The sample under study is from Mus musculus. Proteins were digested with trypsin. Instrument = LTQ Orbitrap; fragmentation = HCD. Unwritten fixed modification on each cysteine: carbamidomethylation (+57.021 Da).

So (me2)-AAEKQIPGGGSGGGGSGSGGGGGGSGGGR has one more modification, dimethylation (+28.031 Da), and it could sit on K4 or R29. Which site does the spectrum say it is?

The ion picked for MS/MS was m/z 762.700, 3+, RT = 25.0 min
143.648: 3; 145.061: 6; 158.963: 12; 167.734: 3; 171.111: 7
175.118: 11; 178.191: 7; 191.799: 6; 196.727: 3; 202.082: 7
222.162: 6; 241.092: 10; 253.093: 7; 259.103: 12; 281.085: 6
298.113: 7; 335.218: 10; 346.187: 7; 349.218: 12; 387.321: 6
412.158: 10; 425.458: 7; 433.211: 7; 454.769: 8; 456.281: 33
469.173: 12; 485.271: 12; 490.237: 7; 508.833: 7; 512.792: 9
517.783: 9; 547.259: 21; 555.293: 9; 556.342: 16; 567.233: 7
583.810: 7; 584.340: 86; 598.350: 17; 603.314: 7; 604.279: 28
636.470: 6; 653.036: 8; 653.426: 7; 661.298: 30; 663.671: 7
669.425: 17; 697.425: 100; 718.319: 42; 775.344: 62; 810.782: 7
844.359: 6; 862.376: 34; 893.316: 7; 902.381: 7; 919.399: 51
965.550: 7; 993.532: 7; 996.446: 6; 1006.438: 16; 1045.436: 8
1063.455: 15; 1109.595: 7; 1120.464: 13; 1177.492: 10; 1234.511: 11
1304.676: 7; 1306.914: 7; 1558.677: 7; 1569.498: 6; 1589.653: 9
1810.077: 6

The modification is assigned to K4: (me2)-AAEK(me2)QIPGGGSGGGGSGSGGGGGGSGGGR. Judged by b5 at 584.340, b6 at 697.425 and y11 at 775.344, the fit is to K4 and not to R29.

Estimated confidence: 90%
Assignments:
| m/z | ion |
|---|---|
| 175.118 | y1 |
| 346.187 | y4 |
| 433.211 | y5 |
| 490.237 | y6 |
| 547.259 | y7 |
| 604.279 | y8 |
| 661.298 | y9 |
| 718.319 | y10 |
| 775.344 | y11 |
| 862.376 | y12 |
| 919.399 | y13 |
| 1006.438 | y14 |
| 1063.455 | y15 |
| 1120.464 | y16 |
| 1177.492 | y17 |
| 1234.511 | y18 |
| 1589.653 | y23 |
| 171.111 | b2 |
| 456.281 | b4 |
| 584.340 | b5 |
| 697.425 | b6 |
| 349.218 | b6²⁺ |
| 454.769 | b9²⁺ |
| 965.550 | b10 |
| 1109.595 | b12 |
| 555.293 | b12²⁺ |
| 583.810 | b13²⁺ |
| 844.359 | y12-H2O |
| 902.381 | y13-NH3 |
| 1045.436 | y15-H2O |
| 517.783 | b11-H2O²⁺ |
| 603.314 | b14-H2O²⁺ |
| 556.342 | a5 |
| 669.425 | a6 |
| 145.061 | internal GS |
| 202.082 | internal GGS |
| 259.103 | internal GGGS |
| 485.271 | internal AEK(me2)Q |